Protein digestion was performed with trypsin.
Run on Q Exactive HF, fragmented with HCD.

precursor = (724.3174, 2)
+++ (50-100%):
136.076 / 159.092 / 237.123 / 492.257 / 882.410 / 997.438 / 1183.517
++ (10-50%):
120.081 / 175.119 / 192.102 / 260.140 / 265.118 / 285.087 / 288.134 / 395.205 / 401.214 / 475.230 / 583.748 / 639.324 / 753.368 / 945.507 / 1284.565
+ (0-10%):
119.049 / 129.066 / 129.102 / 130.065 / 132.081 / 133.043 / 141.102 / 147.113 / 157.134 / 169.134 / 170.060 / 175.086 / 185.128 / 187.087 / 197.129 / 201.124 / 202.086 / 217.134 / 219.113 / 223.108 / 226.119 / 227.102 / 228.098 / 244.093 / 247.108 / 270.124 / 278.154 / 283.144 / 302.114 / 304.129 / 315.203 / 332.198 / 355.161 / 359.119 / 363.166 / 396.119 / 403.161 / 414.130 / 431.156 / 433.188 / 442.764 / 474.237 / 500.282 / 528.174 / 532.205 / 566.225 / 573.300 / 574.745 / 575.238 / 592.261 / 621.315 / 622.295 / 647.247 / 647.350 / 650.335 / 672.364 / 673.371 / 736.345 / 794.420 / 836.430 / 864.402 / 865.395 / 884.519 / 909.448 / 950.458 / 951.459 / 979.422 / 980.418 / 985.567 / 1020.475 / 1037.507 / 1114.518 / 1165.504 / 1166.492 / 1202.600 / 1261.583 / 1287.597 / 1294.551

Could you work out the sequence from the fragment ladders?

Precursor neutral mass is 1446.620 Da (m/z 724.3174, charge state 2+).

y series (read from the C-terminus; start 19.018, water plus a proton):
y1 175.119: +156.101 = R
y3 395.205: +220.086 = perhaps G + Y (order unknown)
y4 492.257: +97.052 = P
y5 639.324: +147.067 = F
y6 753.368: +114.044 = N
y7 882.410: +129.042 = E
y8 997.438: +115.028 = D
y9 1183.517: +186.079 = W
y10 1284.565: +101.048 = T
From the final y ion to the full peptide (MH+): 163.06 = Y

b ladder, starting at 1.007 for a proton, read from the N-terminus:
b2 265.118: +264.111 = perhaps T + Y (order unknown)
b4 566.225: +301.107 = perhaps D + W (order unknown)

These steps get as far as YTWDENFP(220.086 Da)R, leaving the gaps open.

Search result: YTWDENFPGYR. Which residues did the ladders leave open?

- GY: calculated 220.085, observed 220.086
The peptide's calculated mass is 1446.620 Da.

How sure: high, 99%
Peak annotations:
- immonium F, 120.081
- immonium Y, 136.076
- immonium W, 159.092
- y1, 175.119
- a2, 237.123
- int EN, 244.093
- b2-H2O, 247.108
- int TW-CO, 260.140
- b2, 265.118
- int TW-H2O, 270.124
- int TW, 288.134
- int WD, 302.114
- int DEN, 359.119
- y3, 395.205
- int TWD, 403.161
- int WDE, 431.156
- b3-H2O, 433.188
- y4-NH3, 475.230
- y4, 492.257
- int TWDE, 532.205
- b4, 566.225
- y9-NH3 2+, 583.748
- y9 2+, 592.261
- y5-NH3, 622.295
- y5, 639.324
- y6-NH3, 736.345
- y6, 753.368
- y7-H2O, 864.402
- y7, 882.410
- y8-H2O, 979.422
- y8-NH3, 980.418
- y8, 997.438
- y9-H2O, 1165.504
- y9-NH3, 1166.492
- y9, 1183.517
- y10, 1284.565
Probable second peptide in the scan: ASSYQDFFVPER, 2+, precursor 723.34. Ions: y3 401.214, y4 500.282, y5 647.350, y6 794.420, y7 909.448, y8 1037.507, y10 1287.597